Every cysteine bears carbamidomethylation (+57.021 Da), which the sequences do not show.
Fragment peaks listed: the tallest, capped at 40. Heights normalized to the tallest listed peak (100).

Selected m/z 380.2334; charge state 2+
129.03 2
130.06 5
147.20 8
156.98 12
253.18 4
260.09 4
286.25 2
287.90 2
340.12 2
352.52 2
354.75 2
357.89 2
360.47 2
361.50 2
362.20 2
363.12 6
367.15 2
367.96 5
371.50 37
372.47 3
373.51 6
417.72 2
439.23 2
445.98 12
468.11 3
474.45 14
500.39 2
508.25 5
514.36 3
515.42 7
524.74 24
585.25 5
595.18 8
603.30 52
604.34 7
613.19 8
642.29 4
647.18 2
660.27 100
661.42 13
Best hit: VGETLLK
Confidence: 0.50
Next best: VGETILK, probability 0.50
I/L variants: identical fragment masses.
Peak labels, taking the likeliest candidate:
mz,ion
147.20,y1
260.09,y2
474.45,y4
603.30,y5
660.27,y6
156.98,b2
286.25,b3
500.39,b5
613.19,b6
130.06,y1-NH3
642.29,y6-H2O
595.18,b6-H2O
371.50,precursor-H2O²⁺
604.34,y5 M+1
661.42,y6 M+1

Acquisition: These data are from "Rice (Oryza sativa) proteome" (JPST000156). organism=Oryza sativa. The digesting enzyme was trypsin. Acquired on LTQ Orbitrap. The fragment scans are low resolution (about ±0.5 m/z).